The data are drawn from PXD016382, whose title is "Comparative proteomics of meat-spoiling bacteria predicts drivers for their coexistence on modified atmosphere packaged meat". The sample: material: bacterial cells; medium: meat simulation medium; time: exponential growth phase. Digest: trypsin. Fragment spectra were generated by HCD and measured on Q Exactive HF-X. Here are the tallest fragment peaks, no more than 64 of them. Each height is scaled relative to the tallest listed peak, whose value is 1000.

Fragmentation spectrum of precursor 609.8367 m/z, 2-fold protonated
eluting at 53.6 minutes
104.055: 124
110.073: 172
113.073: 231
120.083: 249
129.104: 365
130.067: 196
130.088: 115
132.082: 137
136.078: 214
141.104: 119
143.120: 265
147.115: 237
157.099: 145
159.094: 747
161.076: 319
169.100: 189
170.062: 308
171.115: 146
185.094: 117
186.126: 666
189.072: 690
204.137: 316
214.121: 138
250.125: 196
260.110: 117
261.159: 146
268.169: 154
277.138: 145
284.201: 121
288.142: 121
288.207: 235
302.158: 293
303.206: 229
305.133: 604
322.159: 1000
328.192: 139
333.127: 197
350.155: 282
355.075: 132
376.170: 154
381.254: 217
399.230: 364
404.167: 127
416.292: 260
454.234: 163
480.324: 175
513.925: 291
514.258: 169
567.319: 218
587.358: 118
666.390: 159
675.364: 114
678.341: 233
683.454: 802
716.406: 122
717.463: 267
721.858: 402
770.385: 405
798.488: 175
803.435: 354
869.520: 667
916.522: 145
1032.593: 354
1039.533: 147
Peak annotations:
- 129.104: y1-H2O
- 130.088: y1-NH3
- 136.078: imm(Y)
- 147.115: y1
- 159.094: imm(W)
- 186.126: y2-H2O
- 204.137: y2
- 268.169: int PAV
- 284.201: int AVL
- 303.206: y3
- 322.159: a2
- 350.155: b2
- 381.254: int PAVL
- 416.292: y4
- 480.324: int PAVLV
- 683.454: y7
- 798.488: y8
- 869.520: y9
- 1032.593: y10
Best candidate: WYADPAVLVGK
Probability: 99%
Other possibilities: -
PTMs: none; Elemental formula: C59H87N13O15; Monoisotopic mass: 1217.6445 Da; Bonds covered: 8 of 10; Measured neutral mass: 1217.659 Da